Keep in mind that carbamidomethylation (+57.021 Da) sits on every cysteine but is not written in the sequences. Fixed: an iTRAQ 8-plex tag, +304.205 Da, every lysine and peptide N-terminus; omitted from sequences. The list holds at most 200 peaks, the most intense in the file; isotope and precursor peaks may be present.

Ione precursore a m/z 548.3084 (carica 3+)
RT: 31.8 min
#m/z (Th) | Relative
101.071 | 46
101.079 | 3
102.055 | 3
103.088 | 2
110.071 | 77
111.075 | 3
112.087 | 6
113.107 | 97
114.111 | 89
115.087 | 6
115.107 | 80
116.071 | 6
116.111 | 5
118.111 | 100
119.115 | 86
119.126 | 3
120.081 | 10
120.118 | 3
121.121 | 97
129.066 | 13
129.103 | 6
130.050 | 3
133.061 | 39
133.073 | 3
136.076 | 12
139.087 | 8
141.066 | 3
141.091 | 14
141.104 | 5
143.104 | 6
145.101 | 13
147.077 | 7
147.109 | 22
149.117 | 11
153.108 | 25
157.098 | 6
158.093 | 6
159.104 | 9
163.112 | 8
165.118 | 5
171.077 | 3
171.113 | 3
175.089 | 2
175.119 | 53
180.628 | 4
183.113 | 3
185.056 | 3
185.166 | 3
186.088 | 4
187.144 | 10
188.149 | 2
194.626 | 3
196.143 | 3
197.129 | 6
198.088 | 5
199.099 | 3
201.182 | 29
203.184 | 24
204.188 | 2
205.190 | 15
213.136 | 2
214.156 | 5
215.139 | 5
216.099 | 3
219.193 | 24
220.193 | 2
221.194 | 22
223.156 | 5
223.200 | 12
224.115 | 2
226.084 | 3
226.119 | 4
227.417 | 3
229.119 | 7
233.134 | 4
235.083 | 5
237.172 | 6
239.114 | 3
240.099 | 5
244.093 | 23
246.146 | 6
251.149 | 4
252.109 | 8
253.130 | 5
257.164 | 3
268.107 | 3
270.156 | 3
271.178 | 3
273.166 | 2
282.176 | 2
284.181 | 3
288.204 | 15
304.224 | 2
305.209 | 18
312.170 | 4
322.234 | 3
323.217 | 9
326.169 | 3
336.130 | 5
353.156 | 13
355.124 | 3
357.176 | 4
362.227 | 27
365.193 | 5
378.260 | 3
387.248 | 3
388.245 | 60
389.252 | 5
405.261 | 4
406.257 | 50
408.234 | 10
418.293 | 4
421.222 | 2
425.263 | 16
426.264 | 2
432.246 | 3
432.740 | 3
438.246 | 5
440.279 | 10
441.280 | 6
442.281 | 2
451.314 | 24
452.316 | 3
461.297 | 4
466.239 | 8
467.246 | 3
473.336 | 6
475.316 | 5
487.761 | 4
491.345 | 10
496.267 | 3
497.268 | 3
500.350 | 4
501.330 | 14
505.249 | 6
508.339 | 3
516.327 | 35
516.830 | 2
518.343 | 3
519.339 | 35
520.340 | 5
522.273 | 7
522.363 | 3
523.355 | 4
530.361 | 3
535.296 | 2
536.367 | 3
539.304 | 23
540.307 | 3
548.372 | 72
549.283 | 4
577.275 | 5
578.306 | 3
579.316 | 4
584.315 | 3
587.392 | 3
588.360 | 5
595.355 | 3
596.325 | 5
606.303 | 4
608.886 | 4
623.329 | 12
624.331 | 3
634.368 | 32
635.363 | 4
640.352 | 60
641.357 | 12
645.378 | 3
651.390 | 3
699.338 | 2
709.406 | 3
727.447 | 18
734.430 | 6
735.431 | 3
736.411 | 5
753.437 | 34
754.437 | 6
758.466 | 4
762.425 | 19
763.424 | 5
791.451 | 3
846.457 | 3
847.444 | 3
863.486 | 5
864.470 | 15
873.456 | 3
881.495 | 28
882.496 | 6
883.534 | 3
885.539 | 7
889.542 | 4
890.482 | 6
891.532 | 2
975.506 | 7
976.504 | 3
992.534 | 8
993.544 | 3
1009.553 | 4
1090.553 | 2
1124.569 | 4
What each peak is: 175.119 -> y1; 288.204 -> y2; 425.263 -> y3; 213.136 -> y3(2+); 539.304 -> y4; 270.156 -> y4(2+); 640.352 -> y5; 753.437 -> y6; 881.495 -> y7; 1009.553 -> y8; 1124.569 -> y9; 406.257 -> b1; 519.339 -> b2; 634.368 -> b3; 762.425 -> b4; 890.482 -> b5; 158.093 -> y1-NH3; 271.178 -> y2-NH3; 408.234 -> y3-NH3; 522.273 -> y4-NH3; 623.329 -> y5-NH3; 312.170 -> y5-NH3(2+); 736.411 -> y6-NH3; 863.486 -> y7-H2O; 864.470 -> y7-NH3; 432.246 -> y7-H2O(2+); 432.740 -> y7-NH3(2+); 992.534 -> y8-NH3; 496.267 -> y8-H2O(2+); 501.330 -> b2-H2O; 873.456 -> b5-NH3; 378.260 -> a1; 491.345 -> a2; 734.430 -> a4; 353.156 -> internal-TNH; 357.176 -> internal-LN[Deamidated]Q; 365.193 -> internal-NHI; 466.239 -> internal-LTNH; 101.071 -> imm Q; 110.071 -> imm H; 112.087 -> imm R-NH3; 113.107 -> tag reporter; 114.111 -> tag reporter; 115.107 -> tag reporter; 116.111 -> tag reporter; 118.111 -> tag reporter; 119.115 -> tag reporter; 120.118 -> tag reporter; 121.121 -> tag reporter; 111.075 -> imm H+i; 426.264 -> y3+i; 467.246 -> internal-LTNH+i; 520.340 -> b2+i; 540.307 -> y4+i; 624.331 -> y5-NH3+i; 641.357 -> y5+i; 735.431 -> a4+i; 754.437 -> y6+i; 763.424 -> b4+i; 882.496 -> y7+i; 993.544 -> y8-NH3+i
Possible sequences:
1) TLN[Deamidated]QQLTNHIR | 99%
Theoretical neutral mass: 1641.9105 Da
Error: -4.3 ppm
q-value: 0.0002
Stretches of unproven order: none

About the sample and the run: The sample was sourced from Capra hircus. Conditions of this sample: strain: Anhui white goat; material: ovary; itraq mix: prepubertal and pubertal ovaries. The enzyme used for digestion was trypsin. MS instrument: Q Exactive HF.